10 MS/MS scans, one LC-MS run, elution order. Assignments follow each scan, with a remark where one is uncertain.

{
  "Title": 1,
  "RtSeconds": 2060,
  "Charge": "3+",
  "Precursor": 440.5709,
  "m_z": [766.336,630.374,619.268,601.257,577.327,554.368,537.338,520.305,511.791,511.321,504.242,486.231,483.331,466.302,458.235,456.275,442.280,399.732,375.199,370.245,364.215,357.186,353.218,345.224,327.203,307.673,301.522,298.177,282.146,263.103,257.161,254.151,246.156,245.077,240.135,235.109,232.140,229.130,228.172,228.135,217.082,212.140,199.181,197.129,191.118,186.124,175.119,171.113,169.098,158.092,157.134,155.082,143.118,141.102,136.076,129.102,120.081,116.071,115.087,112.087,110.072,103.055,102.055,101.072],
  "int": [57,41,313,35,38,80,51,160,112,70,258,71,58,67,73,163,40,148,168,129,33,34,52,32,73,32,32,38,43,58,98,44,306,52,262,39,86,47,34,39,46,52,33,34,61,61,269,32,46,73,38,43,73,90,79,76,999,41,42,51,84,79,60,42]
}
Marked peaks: 175.119: y_1 +R | 246.156: y_2 +A | 375.199: y_3 +E | 504.242: y_4 +E | 619.268: y_5 +D | 766.336: y_6 +F | 257.161: b_2 +(cam)-AK | 370.245: b_3 +I | 483.331: b_4 +I | 554.368: b_5 +A | 158.092: y_1-NH3 | 229.130: y_2-NH3 | 357.186: y_3-H2O | 486.231: y_4-H2O | 601.257: y_5-H2O | 240.135: b_2-NH3 | 120.081: b_2-H2O^2+ | 353.218: b_3-NH3 | 466.302: b_4-NH3 | 537.338: b_5-NH3 | 399.732: b_7-H2O^2+ | 101.072: a_1 | 217.082: internal-DE-CO | 235.109: internal-FD-CO | 245.077: internal-DE | 263.103: internal-FD | 102.055: imm(E) | 112.087: imm(R-NH3)
What it could be:
  (cam)-AKIIAFDEEAR	moderate
  AK(cam)IIAFDEEAR	very low

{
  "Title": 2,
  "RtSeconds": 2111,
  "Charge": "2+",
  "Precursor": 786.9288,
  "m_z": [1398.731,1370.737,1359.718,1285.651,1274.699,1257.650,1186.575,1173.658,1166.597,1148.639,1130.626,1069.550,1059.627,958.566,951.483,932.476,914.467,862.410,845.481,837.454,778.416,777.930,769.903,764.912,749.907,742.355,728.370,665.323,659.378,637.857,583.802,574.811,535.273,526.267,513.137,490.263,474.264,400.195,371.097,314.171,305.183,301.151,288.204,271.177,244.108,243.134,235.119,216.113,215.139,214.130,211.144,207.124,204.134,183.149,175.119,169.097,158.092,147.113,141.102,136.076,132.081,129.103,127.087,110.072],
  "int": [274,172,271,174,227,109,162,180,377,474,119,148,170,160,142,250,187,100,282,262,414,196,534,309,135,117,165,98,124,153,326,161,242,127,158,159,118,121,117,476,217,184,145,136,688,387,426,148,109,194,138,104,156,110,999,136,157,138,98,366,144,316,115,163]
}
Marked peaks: 175.119: y_1 +R | 288.204: y_2 +L | 659.378: y_6 | 845.481: y_8 +SV | 958.566: y_9 +I | 1059.627: y_10 +T | 1173.658: y_11 +N | 1359.718: y_13 +GE | 214.130: b_1 +(cam)-R | 400.195: b_3 +GE | 728.370: b_6 +NTI | 914.467: b_8 +SV | 1186.575: b_11 +TGN | 1285.651: b_12 +V | 1398.731: b_13 +L | 158.092: y_1-NH3 | 271.177: y_2-NH3 | 1257.650: a_12 | 1370.737: a_13 | 777.930: parent-H2O^2+ | 778.416: parent-NH3^2+
What it could be:
  (cam)-RGENTISVTGNVLR	high
Mass error: +3.2 ppm; Intensity explained: 34%

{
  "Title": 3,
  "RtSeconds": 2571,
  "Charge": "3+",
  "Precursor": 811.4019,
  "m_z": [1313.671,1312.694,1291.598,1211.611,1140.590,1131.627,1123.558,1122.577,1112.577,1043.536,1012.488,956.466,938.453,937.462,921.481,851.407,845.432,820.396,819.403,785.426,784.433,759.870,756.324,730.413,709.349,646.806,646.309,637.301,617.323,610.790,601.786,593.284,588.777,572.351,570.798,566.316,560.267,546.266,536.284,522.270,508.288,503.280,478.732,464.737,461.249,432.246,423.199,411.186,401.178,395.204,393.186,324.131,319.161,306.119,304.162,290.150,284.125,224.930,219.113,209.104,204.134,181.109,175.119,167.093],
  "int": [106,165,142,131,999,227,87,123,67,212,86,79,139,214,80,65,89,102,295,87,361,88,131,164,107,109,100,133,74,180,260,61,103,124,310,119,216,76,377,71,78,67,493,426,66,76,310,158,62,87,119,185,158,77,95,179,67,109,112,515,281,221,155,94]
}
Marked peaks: 204.134: y_2 +GK | 319.161: y_3 +D | 432.246: y_4 +L | 503.280: y_5 +A | 617.323: y_6 +N | 730.413: y_7 +L | 845.432: y_8 +D | 1043.536: y_10 +PT | 522.270: y_10^2+ | 1140.590: y_11 +P | 570.798: y_11^2+ | 1211.611: y_12 +A | 1312.694: y_13 +T | 209.104: b_2 +HA | 324.131: b_3 +D | 423.199: b_4 +V | 536.284: b_5 +L | 819.403: b_8 +PEG | 956.466: b_9 +H | 478.732: b_9^2+ | 560.267: b_10^2+ +Y | 610.790: b_11^2+ +T | 1291.598: b_12 +A | 646.309: b_12^2+ | 851.407: b_16^2+ | 464.737: y_9-H2O^2+ | 1122.577: y_11-H2O | 1123.558: y_11-NH3 | 306.119: b_3-H2O | 938.453: b_9-H2O | 601.786: b_11-H2O^2+ | 637.301: b_12-H2O^2+ | 181.109: a_2 | 395.204: a_4 | 508.288: a_5 | 284.125: internal-PEG | 411.186: internal-PPTD | 646.806: b_12^2+ iso1
What it could be:
  HADVLPEGHYTAPPTDLNALDGK isolated at M+1	very high
Intensity explained: 71%; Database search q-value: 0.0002

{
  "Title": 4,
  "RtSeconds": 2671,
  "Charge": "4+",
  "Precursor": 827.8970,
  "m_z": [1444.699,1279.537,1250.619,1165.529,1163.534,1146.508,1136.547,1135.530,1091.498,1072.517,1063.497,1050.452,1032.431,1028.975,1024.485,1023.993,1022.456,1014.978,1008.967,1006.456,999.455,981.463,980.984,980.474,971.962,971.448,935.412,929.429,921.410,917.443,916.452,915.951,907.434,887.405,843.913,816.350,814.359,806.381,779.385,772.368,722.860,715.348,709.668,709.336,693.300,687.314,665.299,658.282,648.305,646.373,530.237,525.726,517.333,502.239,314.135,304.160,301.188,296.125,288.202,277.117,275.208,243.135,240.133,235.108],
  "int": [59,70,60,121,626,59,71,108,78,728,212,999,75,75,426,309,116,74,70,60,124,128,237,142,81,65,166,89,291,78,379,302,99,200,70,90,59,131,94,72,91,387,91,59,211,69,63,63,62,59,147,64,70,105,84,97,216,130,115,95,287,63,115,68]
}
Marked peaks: 275.208: y_2 +KK | 517.333: y_4 +LE | 646.373: y_5 +E | 1250.619: y_10 | 1444.699: y_12 +GH | 722.860: y_12^2+ | 843.913: y_14^2+ +EL | 915.951: y_16^2+ +GS | 980.474: y_17^2+ +E | 1023.993: y_18^2+ +S | 1072.517: y_19^2+ +P | 715.348: y_19^3+ | 235.108: b_2 +YA | 530.237: b_5 +SAH | 693.300: b_6 +Y | 806.381: b_7 +L | 921.410: b_8 +D | 1050.452: b_9 +E | 525.726: b_9^2+ | 1163.534: b_10 +L | 1028.975: b_19^2+ | 907.434: y_16-NH3^2+ | 971.962: y_17-NH3^2+ | 1014.978: y_18-H2O^2+ | 1063.497: y_19-H2O^2+ | 1032.431: b_9-H2O | 665.299: b_12-H2O^2+ | 502.239: a_5 | 1022.456: a_9 | 243.135: internal-EL | 296.125: internal-PSE-H2O | 314.135: internal-PSE | 916.452: y_16^2+ iso1 | 980.984: y_17^2+ iso1
What it could be:
  YASAHYLDELPSEGSELGHGFRDEELEKK isolated at M+2	very high
Intensity explained: 68%; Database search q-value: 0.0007; Protein: Fumarate hydratase class I (OGH68_23660, A0ABY6IAZ1)

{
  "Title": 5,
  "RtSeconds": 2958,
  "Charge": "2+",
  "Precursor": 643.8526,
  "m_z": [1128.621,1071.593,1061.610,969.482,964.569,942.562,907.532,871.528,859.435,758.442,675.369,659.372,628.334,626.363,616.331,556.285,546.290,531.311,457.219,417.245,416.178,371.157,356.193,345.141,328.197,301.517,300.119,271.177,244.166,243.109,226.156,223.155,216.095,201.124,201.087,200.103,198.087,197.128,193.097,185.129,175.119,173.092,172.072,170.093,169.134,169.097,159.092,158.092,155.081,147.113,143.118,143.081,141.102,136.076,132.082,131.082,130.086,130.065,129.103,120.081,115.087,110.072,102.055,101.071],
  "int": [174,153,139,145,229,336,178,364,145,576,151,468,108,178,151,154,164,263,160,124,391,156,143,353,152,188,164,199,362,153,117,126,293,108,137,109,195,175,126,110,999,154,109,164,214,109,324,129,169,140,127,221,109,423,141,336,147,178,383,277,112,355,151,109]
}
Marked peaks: 175.119: y_1 +R | 417.245: y_3 +LE | 546.290: y_4 +E | 659.372: y_5 +I | 758.442: y_6 +V | 871.528: y_7 +L | 942.562: y_8 +A | 1128.621: y_10 +GE | 216.095: b_2 +(cam)-TG | 345.141: b_3 +E | 416.178: b_4 +A | 628.334: b_6 +LV | 158.092: y_1-NH3 | 198.087: b_2-H2O | 131.082: a_1 | 102.055: imm(E)
What it could be:
  (cam)-TGEALVIELER	high
Mass error: +2.2 ppm; Intensity explained: 38%; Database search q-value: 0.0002; Protein: Small ribosomal subunit protein uS4 (rpsD, A0ABY6I291)

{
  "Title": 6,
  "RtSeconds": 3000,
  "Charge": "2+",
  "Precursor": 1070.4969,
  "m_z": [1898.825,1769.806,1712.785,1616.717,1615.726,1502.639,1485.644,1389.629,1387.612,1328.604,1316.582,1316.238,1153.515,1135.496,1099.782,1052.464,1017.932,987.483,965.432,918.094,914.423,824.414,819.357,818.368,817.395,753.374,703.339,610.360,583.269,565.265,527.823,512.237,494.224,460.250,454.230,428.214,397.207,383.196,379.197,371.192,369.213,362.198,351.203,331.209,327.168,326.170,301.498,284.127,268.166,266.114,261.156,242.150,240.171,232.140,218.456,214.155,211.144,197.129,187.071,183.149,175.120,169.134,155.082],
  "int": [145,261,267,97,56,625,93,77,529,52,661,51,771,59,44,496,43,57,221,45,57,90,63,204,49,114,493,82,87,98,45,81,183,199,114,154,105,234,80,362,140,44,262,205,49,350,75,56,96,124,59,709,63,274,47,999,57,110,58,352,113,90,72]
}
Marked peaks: 175.120: y_1 +R | 232.140: y_2 +G | 331.209: y_3 +V | 460.250: y_4 +E | 703.339: y_6 +NE | 818.368: y_7 +D | 965.432: y_8 +F | 1052.464: y_9 +S | 1153.515: y_10 +T | 1316.582: y_11 +Y | 1387.612: y_12 +A | 1502.639: y_13 +D | 1615.726: y_14 +I | 1712.785: y_15 +P | 1769.806: y_16 +G | 1898.825: y_17 +E | 242.150: b_2 +(cam)-LA | 371.192: b_3 +E | 428.214: b_4 +G | 753.374: b_7 +PID | 824.414: b_8 +A | 987.483: b_9 +Y | 1135.496: y_10-H2O | 214.155: a_2 | 155.082: internal-GP | 183.149: internal-PI-CO | 187.071: internal-EG | 211.144: internal-PI | 266.114: internal-EGP-H2O | 268.166: internal-GPI | 284.127: internal-EGP | 326.170: internal-PID | 383.196: internal-GPID | 397.207: internal-EGPI | 1616.717: y_14 iso1
What it could be:
  (cam)-LAEGPIDAYTSFDNEEVGR	moderate

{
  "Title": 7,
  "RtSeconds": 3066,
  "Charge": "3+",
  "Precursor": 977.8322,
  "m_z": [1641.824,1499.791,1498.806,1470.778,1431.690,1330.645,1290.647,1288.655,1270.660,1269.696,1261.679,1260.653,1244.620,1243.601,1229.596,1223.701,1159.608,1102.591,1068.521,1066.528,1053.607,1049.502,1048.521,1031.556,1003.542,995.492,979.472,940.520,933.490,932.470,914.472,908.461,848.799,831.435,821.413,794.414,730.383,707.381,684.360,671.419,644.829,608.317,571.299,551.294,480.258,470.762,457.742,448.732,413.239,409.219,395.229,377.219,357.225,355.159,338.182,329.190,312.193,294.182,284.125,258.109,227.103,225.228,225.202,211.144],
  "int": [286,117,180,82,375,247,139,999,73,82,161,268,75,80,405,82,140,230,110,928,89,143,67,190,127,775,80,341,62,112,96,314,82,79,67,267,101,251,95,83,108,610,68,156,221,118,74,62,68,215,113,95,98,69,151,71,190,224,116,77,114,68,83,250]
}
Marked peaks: 338.182: y_2 +YR | 409.219: y_3 +A | 480.258: y_4 +A | 551.294: y_5 +A | 608.317: y_6 +G | 707.381: y_7 +V | 794.414: y_8 +S | 908.461: y_9 +N | 995.492: y_10 +S | 1066.528: y_11 +A | 1229.596: y_12 +Y | 1330.645: y_13 +T | 1431.690: y_14 +T | 1641.824: y_16 +PI | 821.413: y_16^2+ | 357.225: b_3 +TVR | 730.383: b_6 +FPE | 831.435: b_7 +T | 932.470: b_8 +T | 1031.556: b_9 +V | 1102.591: b_10 +A | 1159.608: b_11 +G | 1288.655: b_12 +E | 644.829: b_12^2+ | 1498.806: b_14 +PI | 1068.521: b_20^2+ | 1048.521: y_11-H2O | 1049.502: y_11-NH3 | 914.472: b_8-H2O | 457.742: b_8-H2O^2+ | 571.299: b_11-H2O^2+ | 1270.660: b_12-H2O | 684.360: b_13-H2O^2+ | 1260.653: a_12 | 211.144: internal-PI | 227.103: internal-PE | 258.109: internal-AGE | 284.125: internal-GEP | 294.182: internal-PIT-H2O | 312.193: internal-PIT | 355.159: internal-AGEP | 413.239: internal-PITT
What it could be:
  TVRFPETTVAGEPITTYASNSVGAAAYR isolated at M+2	very high
Intensity explained: 81%; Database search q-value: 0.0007; Protein: ParA family protein (OGH68_07655, A0ABY6IHD8)

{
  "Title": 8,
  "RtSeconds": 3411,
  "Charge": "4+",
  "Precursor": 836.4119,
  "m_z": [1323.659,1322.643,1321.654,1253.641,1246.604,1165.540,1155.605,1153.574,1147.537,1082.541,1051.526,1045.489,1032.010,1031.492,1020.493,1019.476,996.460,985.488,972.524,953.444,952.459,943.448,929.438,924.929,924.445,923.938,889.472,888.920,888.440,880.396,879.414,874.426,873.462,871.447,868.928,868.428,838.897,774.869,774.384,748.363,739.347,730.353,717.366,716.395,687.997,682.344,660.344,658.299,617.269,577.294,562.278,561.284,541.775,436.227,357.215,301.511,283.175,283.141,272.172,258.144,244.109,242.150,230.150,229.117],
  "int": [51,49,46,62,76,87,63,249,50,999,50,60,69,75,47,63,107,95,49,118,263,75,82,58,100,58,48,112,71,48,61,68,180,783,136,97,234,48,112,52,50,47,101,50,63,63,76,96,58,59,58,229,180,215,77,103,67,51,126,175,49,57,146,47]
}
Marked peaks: 561.284: y_5 | 660.344: y_6 +V | 717.366: y_7 +G | 774.384: y_8 +G | 871.447: y_9 +P | 436.227: y_9^2+ | 985.488: y_10 +N | 1082.541: y_11 +P | 541.775: y_11^2+ | 1153.574: y_12 +A | 577.294: y_12^2+ | 748.363: y_15^2+ +GWV | 658.299: b_6 | 929.438: b_9 +VGD | 1165.540: b_11 +VH | 838.897: b_16^2+ | 888.440: b_17^2+ +V | 923.938: b_18^2+ +A | 952.459: b_19^2+ +G | 1045.489: b_20^2+ +W | 730.353: b_21^3+ +V | 1032.010: y_21-NH3^2+ | 1147.537: b_11-H2O | 879.414: b_17-H2O^2+ | 943.448: b_19-H2O^2+ | 229.117: internal-EV | 244.109: internal-GW | 283.141: internal-APN | 924.445: b_18^2+ iso1
What it could be:
  DEDGKIVGDVHPDVAEVAGWVAPNPGGVGPMTR isolated at M+1	very high
Intensity explained: 63%; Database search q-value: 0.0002; Protein: Bifunctional protein FolD (folD, A0ABY6IAA0)

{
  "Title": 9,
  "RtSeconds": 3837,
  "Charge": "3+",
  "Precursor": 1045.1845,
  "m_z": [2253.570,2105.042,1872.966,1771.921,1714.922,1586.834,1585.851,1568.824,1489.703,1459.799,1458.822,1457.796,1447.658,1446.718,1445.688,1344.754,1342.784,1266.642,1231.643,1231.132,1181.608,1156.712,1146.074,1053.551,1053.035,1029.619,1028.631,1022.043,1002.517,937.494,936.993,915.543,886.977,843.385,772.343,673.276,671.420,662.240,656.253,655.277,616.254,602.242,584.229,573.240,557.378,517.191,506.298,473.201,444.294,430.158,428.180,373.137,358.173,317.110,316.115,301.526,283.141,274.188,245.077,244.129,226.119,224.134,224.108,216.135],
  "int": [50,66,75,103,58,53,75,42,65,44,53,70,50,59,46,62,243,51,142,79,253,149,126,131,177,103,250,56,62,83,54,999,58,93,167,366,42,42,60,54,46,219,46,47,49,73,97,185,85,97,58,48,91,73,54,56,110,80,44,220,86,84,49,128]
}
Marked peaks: 274.188: y_2 +VR | 444.294: y_4 +AV | 557.378: y_5 +L | 671.420: y_6 +N | 915.543: y_8 +PF | 1028.631: y_9 +L | 1156.712: y_10 +K | 1342.784: y_12 +GE | 1457.796: y_13 +D | 1585.851: y_14 +Q | 1714.922: y_15 +E | 1771.921: y_16 +G | 1872.966: y_17 +T | 936.993: y_17^2+ | 1002.517: y_18^2+ +M | 2105.042: y_19 +T | 1053.035: y_19^2+ | 1146.074: y_20^2+ +W | 1181.608: y_21^2+ +A | 1231.132: y_22^2+ +V | 1266.642: y_23^2+ +A | 1445.688: y_27^2+ | 244.129: b_2 +(cam)-VS | 358.173: b_4 +GG | 473.201: b_5 +D | 602.242: b_6 +E | 673.276: b_7 +A | 772.343: b_8 +V | 843.385: b_9 +A | 506.298: y_9-NH3^2+ | 1568.824: y_14-NH3 | 226.119: b_2-H2O | 283.141: b_3-H2O | 584.229: b_6-H2O | 655.277: b_7-H2O | 216.135: a_2 | 245.077: internal-DE | 316.115: internal-DEA | 317.110: internal-SGGD | 373.137: internal-EQD | 430.158: internal-GEQD | 937.494: y_17^2+ iso1 | 1231.643: y_22^2+ iso1
What it could be:
  (cam)-VSGGDEAVAWTMTGEQDGEKLPFNLAVVR	moderate

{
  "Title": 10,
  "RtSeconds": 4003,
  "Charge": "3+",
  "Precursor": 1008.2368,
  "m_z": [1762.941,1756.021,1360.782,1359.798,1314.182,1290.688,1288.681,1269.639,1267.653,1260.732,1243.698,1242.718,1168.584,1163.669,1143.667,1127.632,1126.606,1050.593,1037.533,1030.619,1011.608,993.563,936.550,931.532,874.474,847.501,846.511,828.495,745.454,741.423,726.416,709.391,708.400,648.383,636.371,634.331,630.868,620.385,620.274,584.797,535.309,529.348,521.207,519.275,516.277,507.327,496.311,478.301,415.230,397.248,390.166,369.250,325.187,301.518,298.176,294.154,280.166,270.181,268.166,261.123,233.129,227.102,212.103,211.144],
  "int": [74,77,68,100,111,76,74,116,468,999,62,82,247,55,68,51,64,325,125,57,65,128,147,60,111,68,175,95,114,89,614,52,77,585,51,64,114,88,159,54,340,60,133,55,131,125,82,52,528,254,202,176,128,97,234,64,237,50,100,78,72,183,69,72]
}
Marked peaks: 415.230: y_4 | 516.277: y_5 +T | 726.416: y_7 +PL | 936.550: y_9 +PL | 993.563: y_10 +G | 1050.593: y_11 +G | 1163.669: y_12 +L | 1260.732: y_13 +P | 630.868: y_13^2+ | 1359.798: y_14 +V | 708.400: y_7-H2O | 709.391: y_7-NH3 | 1242.718: y_13-H2O | 1243.698: y_13-NH3 | 212.103: internal-GGP | 268.166: internal-VPA | 325.187: internal-PLGG | 390.166: internal-PEY | 521.207: internal-PEYM | 620.274: internal-PEYMV
What it could be:
  AHVAGLLPEYMVPALVVPLGGPLPLTPNGK isolated at M+2	high
Intensity explained: 43%; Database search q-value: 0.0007; Protein: Amino acid adenylation domain-containing protein (OGH68_30815, A0ABY6IFC3)

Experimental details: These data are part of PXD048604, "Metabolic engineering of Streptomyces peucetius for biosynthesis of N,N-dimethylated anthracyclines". The sample was taken from Streptomyces peucetius subsp. caesius. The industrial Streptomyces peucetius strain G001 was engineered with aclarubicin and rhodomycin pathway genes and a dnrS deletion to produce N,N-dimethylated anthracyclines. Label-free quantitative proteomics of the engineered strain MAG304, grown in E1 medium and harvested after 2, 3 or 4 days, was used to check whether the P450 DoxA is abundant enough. enzyme=trypsin. MS2 spectra: HCD, acquired on Q Exactive HF.